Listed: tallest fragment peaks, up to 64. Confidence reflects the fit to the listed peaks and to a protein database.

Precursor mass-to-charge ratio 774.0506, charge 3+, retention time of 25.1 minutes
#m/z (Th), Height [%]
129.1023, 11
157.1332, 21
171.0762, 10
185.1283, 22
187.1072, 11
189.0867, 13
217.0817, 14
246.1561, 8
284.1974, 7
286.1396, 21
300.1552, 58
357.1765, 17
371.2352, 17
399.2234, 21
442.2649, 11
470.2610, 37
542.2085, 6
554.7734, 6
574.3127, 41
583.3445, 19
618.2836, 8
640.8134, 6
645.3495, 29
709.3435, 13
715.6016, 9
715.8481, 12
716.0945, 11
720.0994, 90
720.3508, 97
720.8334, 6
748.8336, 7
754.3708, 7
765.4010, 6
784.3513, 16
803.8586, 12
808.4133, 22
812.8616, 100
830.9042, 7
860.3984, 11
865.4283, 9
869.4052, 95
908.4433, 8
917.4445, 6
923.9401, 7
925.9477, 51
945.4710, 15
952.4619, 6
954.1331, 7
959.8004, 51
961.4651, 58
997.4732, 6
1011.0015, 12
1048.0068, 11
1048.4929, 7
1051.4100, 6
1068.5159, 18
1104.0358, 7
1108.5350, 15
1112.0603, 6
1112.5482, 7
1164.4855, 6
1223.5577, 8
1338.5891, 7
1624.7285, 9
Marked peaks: {"574.3127": "y4", "645.3495": "y5", "808.4133": "y6", "945.4710": "y7", "1108.5350": "y8", "554.7734": "y8++", "1223.5577": "y9", "1338.5891": "y10", "784.3513": "y12++", "1624.7285": "y13", "812.8616": "y13++", "869.4052": "y14++", "925.9477": "y15++", "961.4651": "y16++", "1011.0015": "y17++", "1068.5159": "y18++", "1104.0358": "y19++", "185.1283": "b2", "300.1552": "b3", "399.2234": "b4", "470.2610": "b5", "583.3445": "b6", "129.1023": "y1-H2O", "803.8586": "y13-H2O++", "860.3984": "y14-H2O++", "952.4619": "y16-H2O++", "157.1332": "a2", "442.2649": "a5", "284.1974": "internal-VAI", "286.1396": "internal-ADV", "357.1765": "internal-ADVA"}
What it could be: {"LADVAIIGTQDDYHYAPC[+71.0371]RK": "70%"}
Precursor neutral mass: 2319.130 Da

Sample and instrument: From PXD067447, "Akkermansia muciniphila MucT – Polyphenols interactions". The sample was obtained from Akkermansia muciniphila ATCC BAA-835. The digesting enzyme was trypsin. For these measurements the instrument was Orbitrap Exploris 480 and fragmentation was done by HCD.